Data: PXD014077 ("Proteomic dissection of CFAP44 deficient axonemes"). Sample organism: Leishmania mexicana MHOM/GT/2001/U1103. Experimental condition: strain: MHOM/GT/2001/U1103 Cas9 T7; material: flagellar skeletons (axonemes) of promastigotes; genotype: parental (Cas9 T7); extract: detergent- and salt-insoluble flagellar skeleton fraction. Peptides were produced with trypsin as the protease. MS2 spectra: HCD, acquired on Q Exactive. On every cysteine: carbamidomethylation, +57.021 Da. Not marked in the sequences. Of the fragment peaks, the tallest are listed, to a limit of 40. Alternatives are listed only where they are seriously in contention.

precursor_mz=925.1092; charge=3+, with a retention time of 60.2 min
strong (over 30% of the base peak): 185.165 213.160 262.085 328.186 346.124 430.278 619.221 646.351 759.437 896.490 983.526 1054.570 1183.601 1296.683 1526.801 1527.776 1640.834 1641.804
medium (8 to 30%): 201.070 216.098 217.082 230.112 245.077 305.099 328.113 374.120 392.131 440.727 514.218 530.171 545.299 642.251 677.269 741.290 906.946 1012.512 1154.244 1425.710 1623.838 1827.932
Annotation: y4 = 430.278, a2 = 185.165, y9 = 983.526, y10 = 1054.570, y6 = 646.351, y11 = 1183.601, y12 = 1296.683, b3 = 328.186, y8 = 896.490, int. DET = 346.124, y7 = 759.437, y14 = 1526.801, int. TC = 262.085, y15 = 1640.834, b2 = 213.160, int. TD = 217.082, int. DET-H2O = 328.113, int. DE = 245.077, y5 = 545.299, y13 = 1425.710, int. TQ = 230.112, int. NT = 216.098
Proposed peptide: VLDETCTQWNTELEASHITDAIAR (0.99)
Modified residues: only the fixed ones
Elemental formula: C117H185N33O43S
Theoretical neutral mass: 2772.3025 Da
Precursor error: +1.2 ppm
Matched intensity: 76%
Cleavages seen: 14 of 23
Protein: Uncharacterized protein (LMXM_33_0910, E9B4R2)
Position in protein: 142-165
Organism: Leishmania mexicana
Neutral mass: 2772.306 Da
Order not shown by the fragments: V1-L2, E4-W9, A21-R24